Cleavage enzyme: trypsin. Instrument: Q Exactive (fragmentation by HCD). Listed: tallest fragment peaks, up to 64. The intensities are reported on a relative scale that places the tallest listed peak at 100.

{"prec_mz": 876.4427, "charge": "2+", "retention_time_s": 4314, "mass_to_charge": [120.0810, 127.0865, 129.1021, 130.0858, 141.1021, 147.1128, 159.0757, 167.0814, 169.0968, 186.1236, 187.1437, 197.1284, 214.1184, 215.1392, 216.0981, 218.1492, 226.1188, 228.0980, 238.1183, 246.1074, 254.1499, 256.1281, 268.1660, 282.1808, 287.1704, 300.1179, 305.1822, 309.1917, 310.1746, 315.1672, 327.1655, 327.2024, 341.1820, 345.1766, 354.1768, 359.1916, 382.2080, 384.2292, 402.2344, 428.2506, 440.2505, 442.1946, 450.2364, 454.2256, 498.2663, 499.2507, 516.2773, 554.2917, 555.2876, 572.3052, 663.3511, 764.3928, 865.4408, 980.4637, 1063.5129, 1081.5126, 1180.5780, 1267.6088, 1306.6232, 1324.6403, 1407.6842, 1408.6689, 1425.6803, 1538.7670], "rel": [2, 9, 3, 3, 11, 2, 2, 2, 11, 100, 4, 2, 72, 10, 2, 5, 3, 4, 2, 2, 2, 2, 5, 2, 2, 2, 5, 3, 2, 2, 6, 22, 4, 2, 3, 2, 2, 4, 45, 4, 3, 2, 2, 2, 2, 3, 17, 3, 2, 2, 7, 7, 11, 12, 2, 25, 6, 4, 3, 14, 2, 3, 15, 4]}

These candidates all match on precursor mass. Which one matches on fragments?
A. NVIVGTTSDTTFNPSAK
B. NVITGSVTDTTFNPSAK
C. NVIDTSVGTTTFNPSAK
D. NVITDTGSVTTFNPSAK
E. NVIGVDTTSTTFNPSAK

B
Counting the matched b and y ions gives 13 for A, 19 for B, 12 for C, 14 for D and 13 for E.

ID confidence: 0.99
Labelled peaks: 120.08 (immonium F) | 129.10 (y1-18) | 130.09 (y1-17) | 147.11 (y1) | 159.08 (int. TG) | 186.12 (a2) | 187.14 (int. IT-28) | 197.13 (int. IT-18) | 214.12 (b2) | 215.14 (int. IT) | 218.15 (y2) | 228.10 (int. TGS-18) | 238.12 (int. PSA-18) | 246.11 (int. TGS) | 256.13 (int. PSA) | 287.17 (y3-18) | 305.18 (y3) | 309.19 (b3-18) | 310.17 (b3-17) | 327.20 (b3) | 345.18 (int. TGSV) | 359.19 (int. ITGS) | 402.23 (y4) | 428.25 (b4) | 498.27 (y5-18) | 499.25 (y5-17) | 516.28 (y5) | 554.29 (b6-18) | 572.31 (b6) | 663.35 (y6) | 764.39 (y7) | 865.44 (y8) | 980.46 (y9) | 1063.51 (y10-18) | 1081.51 (y10) | 1180.58 (y11) | 1267.61 (y12) | 1306.62 (y13-18) | 1324.64 (y13) | 1407.68 (y14-18) | 1408.67 (y14-17) | 1425.68 (y14) | 1538.77 (y15)